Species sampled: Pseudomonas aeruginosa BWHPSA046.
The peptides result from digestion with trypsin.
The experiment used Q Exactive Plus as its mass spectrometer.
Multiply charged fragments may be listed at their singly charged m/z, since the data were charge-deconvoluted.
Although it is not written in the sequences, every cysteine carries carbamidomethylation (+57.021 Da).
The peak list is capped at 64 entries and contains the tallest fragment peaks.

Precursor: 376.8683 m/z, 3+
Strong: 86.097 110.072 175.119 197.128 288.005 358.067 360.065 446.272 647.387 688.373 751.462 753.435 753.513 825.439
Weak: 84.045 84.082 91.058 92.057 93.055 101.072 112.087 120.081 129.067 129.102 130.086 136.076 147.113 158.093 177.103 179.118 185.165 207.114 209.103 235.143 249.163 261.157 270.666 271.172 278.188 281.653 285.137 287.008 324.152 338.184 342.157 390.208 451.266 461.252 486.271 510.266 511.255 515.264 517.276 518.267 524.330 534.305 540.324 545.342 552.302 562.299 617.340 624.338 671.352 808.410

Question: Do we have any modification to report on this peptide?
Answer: No, there is none to report.

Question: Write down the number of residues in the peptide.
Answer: The peptide has 10 residues.

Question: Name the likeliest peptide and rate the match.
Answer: VGFHAVQQSR
Conf.: 99%

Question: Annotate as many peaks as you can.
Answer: y1 = 175.119 | y3 = 390.208 | y4 = 518.267 | y5 = 617.340 | y6 = 688.373 | y7 = 825.439 | y9(2+) = 515.264 | y1-NH3 = 158.093 | y6-NH3 = 671.352 | y7-NH3 = 808.410 | a2 = 129.102 | Q-NH3 immonium = 84.045 | Q immonium = 101.072 | H immonium = 110.072 | R-NH3 immonium = 112.087 | F immonium = 120.081

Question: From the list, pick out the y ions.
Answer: y1, y3, y4, y5, y6, y7 and y9.

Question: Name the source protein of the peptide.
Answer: Periplasmic nitrate reductase (napA, Q9I4G3), residues 455 to 464.